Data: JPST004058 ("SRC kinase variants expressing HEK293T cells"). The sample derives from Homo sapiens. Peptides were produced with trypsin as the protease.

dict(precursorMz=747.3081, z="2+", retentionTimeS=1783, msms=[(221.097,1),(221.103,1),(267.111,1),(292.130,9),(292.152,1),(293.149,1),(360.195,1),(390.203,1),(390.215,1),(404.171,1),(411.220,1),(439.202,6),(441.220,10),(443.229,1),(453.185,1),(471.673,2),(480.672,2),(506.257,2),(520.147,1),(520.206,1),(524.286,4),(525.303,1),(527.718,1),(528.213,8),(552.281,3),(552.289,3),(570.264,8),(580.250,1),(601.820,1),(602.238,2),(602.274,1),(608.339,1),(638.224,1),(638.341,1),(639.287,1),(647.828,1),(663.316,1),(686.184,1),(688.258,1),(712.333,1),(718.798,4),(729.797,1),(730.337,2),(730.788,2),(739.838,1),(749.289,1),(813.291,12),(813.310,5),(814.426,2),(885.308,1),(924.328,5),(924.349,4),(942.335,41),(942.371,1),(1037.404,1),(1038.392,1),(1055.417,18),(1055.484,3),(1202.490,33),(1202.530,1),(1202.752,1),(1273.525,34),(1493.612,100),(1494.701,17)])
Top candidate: GYAFIEY[Phospho]EHER
Certainty: very strong, 99%
Chemical formula: C65H89N16O23P | Precursor error: -0.5 ppm | Share of listed intensity explained: 80% | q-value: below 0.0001 | Organism: Homo sapiens | Precursor neutral mass: 1492.602 Da
Labelled peaks: internal-EH = 267.111, b3 = 292.130, internal-FIE = 390.203, b4 = 439.202, y3 = 441.220, y6^2 = 471.673, a5 = 524.286, y7^2 = 528.213, b5 = 552.281, y4 = 570.264, b6-H2O = 663.316, y10^2 = 718.798, y5 = 813.291, y6-H2O = 924.328, b7 = 924.349, y6 = 942.335, y7-H2O = 1037.404, y7-NH3 = 1038.392, y7 = 1055.417, y8 = 1202.490, y9 = 1273.525, precursor = 1493.612